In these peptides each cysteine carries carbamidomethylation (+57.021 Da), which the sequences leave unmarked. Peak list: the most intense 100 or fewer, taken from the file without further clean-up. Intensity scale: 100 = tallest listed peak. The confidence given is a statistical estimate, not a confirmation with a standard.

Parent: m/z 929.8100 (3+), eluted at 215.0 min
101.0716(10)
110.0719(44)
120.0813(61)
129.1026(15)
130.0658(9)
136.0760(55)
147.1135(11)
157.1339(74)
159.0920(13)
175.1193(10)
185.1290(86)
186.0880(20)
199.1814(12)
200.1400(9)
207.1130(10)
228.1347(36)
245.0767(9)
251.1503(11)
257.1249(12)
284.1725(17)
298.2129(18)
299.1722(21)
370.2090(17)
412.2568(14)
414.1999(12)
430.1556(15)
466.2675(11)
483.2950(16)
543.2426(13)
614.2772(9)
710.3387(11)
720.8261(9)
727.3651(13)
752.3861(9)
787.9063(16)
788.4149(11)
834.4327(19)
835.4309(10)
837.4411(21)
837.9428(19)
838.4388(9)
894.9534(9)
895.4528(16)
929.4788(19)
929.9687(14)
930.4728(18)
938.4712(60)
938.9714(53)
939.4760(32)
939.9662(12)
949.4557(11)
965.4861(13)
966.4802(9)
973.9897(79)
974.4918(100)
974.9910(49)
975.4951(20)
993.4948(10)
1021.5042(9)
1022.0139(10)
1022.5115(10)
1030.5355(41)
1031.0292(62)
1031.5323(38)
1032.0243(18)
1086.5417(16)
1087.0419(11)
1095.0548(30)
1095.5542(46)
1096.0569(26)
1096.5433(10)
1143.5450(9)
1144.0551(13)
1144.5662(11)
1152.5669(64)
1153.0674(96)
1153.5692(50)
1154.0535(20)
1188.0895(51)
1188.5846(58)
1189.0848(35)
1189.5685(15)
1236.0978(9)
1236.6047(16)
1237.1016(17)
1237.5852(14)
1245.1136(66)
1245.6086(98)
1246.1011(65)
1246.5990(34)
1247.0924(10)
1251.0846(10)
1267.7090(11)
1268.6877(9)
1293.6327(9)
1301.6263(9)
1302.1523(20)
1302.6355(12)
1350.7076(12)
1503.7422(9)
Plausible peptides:
  ALINADELASDVAGAEALLDRHQEHK with an M+1 precursor, 0.90
Mods: none
Chemical formula: C118H192N36O42
Share of listed intensity explained: 80%
Bonds covered: 17 of 25
Source protein: Spectrin alpha chain, non-erythrocytic 1 (SPTAN1, Q13813)
Protein's organism: Homo sapiens
Annotation: 147.1135 is y1 | 284.1725 is y2 | 207.1130 is y3++ | 834.4327 is y6 | 949.4557 is y7 | 752.3861 is y13++ | 787.9063 is y14++ | 837.4411 is y15++ | 894.9534 is y16++ | 938.4712 is y17++ | 973.9897 is y18++ | 1030.5355 is y19++ | 1095.0548 is y20++ | 1152.5669 is y21++ | 1188.0895 is y22++ | 1245.1136 is y23++ | 185.1290 is b2 | 298.2129 is b3 | 412.2568 is b4 | 483.2950 is b5 | 727.3651 is b7 | 129.1026 is y1-H2O | 965.4861 is y18-NH3++ | 1086.5417 is y20-NH3++ | 1143.5450 is y21-H2O++ | 1236.0978 is y23-H2O++ | 1236.6047 is y23-NH3++ | 466.2675 is b5-NH3 | 710.3387 is b7-NH3 | 157.1339 is a2 | 929.4788 is p+++ | 186.0880 is NA internal | 200.1400 is IN-CO internal | 228.1347 is IN internal | 245.0767 is DE internal | 299.1722 is INA internal | 414.1999 is INAD internal | 430.1556 is NADE internal | 101.0716 is Q immonium | 110.0719 is H immonium | 788.4149 is y14++ 13C | 835.4309 is y6 13C | 837.9428 is y15++ 13C | 838.4388 is y15++ 13C2 | 895.4528 is y16++ 13C | 938.9714 is y17++ 13C | 939.4760 is y17++ 13C2 | 974.4918 is y18++ 13C | 974.9910 is y18++ 13C2 | 975.4951 is y18++ 13C3 | 1031.0292 is y19++ 13C | 1031.5323 is y19++ 13C2 | 1087.0419 is y20-NH3++ 13C | 1095.5542 is y20++ 13C | 1096.0569 is y20++ 13C2 | 1144.0551 is y21-H2O++ 13C | 1144.5662 is y21-H2O++ 13C2 | 1153.0674 is y21++ 13C | 1153.5692 is y21++ 13C2 | 1188.5846 is y22++ 13C | 1189.0848 is y22++ 13C2 | 1237.1016 is y23-NH3++ 13C | 1245.6086 is y23++ 13C | 1246.1011 is y23++ 13C2 | 1246.5990 is y23++ 13C3

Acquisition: The sample originates from Homo sapiens. The sample: material: cells; extract: HLA class I bound peptides (immunoprecipitation); fraction: SCX fraction 3. The fragments were produced by HCD.